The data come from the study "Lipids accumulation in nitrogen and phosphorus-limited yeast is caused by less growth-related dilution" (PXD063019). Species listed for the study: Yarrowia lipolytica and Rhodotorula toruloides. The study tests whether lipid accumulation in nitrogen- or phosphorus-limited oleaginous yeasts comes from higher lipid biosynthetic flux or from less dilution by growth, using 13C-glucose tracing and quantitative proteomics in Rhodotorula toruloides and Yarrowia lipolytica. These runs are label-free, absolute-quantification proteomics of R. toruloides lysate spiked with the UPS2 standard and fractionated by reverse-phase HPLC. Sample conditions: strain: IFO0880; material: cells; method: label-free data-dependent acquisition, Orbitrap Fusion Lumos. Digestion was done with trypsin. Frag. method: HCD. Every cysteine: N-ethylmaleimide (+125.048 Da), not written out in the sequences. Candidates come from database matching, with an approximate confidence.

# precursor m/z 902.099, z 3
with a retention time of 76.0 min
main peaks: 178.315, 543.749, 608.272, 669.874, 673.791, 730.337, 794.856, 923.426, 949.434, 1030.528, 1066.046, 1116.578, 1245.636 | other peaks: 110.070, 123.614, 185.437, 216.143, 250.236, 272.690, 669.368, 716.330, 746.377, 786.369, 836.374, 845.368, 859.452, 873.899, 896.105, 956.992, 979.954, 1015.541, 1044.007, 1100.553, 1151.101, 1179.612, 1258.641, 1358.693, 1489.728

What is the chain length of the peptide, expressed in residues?
Number of residues: 23.

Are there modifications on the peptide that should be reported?
Nope.

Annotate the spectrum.
746.377 y6, 859.452 y7, 1015.541 y9, 1116.578 y10, 1245.636 y11, 1358.693 y12, 1489.728 y13, 786.369 b7, 949.434 b8, 543.749 b9^2, 608.272 b10^2, 673.791 b11^2, 730.337 b12^2, 794.856 b13^2, 845.368 b14^2, 873.899 b15^2, 923.426 b16^2, 979.954 b17^2, 1044.007 b18^2, 1100.553 b19^2, 836.374 b14-18^2, 896.105 precursor-18^3, 110.070 imm H

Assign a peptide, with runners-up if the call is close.
- TREGNDLYHEMIETGVIQLENDK | 99%

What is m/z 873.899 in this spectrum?
At m/z 873.899 the ion is b15^2, which denotes the first 15 residues (TREGNDLYHEMIETG), charge 2+.

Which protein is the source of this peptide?
ATP synthase subunit beta (RHTO0S_15e02234g, A0A061BL56, Rhodotorula toruloides), residues 248 to 270 (other genes whose proteins hold it: 2).

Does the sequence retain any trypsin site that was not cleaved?
1, after R2.